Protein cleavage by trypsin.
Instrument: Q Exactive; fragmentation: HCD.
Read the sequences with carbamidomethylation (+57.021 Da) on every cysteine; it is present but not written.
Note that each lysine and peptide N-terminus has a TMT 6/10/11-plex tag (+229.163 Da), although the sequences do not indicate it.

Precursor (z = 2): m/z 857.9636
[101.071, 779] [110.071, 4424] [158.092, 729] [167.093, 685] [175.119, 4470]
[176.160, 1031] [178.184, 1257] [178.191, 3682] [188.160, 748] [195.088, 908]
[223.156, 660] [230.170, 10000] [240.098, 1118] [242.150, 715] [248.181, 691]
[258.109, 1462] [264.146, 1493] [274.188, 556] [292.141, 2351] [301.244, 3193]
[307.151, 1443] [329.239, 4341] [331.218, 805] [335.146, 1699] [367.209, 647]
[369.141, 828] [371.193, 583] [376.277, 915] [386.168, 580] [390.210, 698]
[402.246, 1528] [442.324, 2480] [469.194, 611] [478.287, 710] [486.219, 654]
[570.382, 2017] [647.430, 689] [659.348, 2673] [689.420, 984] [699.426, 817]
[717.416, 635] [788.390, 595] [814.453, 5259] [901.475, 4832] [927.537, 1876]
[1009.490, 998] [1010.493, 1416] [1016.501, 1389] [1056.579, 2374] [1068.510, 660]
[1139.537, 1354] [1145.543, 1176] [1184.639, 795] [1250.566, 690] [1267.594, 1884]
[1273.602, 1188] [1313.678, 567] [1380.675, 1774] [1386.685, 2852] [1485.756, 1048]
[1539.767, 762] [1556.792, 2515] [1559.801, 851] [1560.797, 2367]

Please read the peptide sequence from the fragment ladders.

Given a precursor m/z of 857.9636 and a charge of 2+, the neutral mass equals 1713.913 Da.

y ladder (C-terminus first), start = water + proton (19.018):
y1 175.119: +156.101 = R
y2 274.188: +99.069 = V
y3 402.246: +128.058 = Q
y5 659.348: +257.102 = tentatively A + W, or C(+57.02) + P, or E + Q, order unknown
y6 788.390: +129.042 = E
y7 901.475: +113.085 = L/I
y8 1016.501: +115.026 = D
y9 1145.543: +129.042 = E
y10 1273.602: +128.059 = Q
y11 1386.685: +113.083 = L/I
Subtract the last y ion from the whole peptide (MH+): 328.23 = V with the terminal +229.16

Here is the b series, read from the N-terminus and starting from a proton (1.007):
b1 329.239: +328.232 = V with the terminal +229.16
b2 442.324: +113.085 = L/I
b3 570.382: +128.058 = Q
b4 699.426: +129.044 = E
b5 814.453: +115.027 = D
b6 927.537: +113.084 = L/I
b7 1056.579: +129.042 = E
b8 1184.639: +128.060 = Q
b9 1313.678: +129.039 = E
From the end of the b ladder to the whole peptide (MH+, less water): 383.23 = a stretch of undetermined residues

The peptide assignment is VLQEDLEQEQVR, for which the calculated mass is 1713.910 Da. Telling L from I takes more than these masses.

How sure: confident
Interpreted peaks: 175.119: y1+; 274.188: y2+; 402.246: y3+; 659.348: y5+; 788.390: y6+; 901.475: y7+; 1016.501: y8+; 1145.543: y9+; 1273.602: y10+; 1386.685: y11+; 329.239: b1+; 442.324: b2+; 570.382: b3+; 699.426: b4+; 814.453: b5+; 927.537: b6+; 1056.579: b7+; 1184.639: b8+; 1313.678: b9+; 158.092: y1-NH3+; 301.244: a1+; 240.098: internal-QE-H2O; 242.150: internal-LQ; 258.109: internal-QE; 371.193: internal-LQE; 386.168: internal-QEQ; 486.219: internal-LQED; 101.071: immonium Q; 230.170: cleaved tag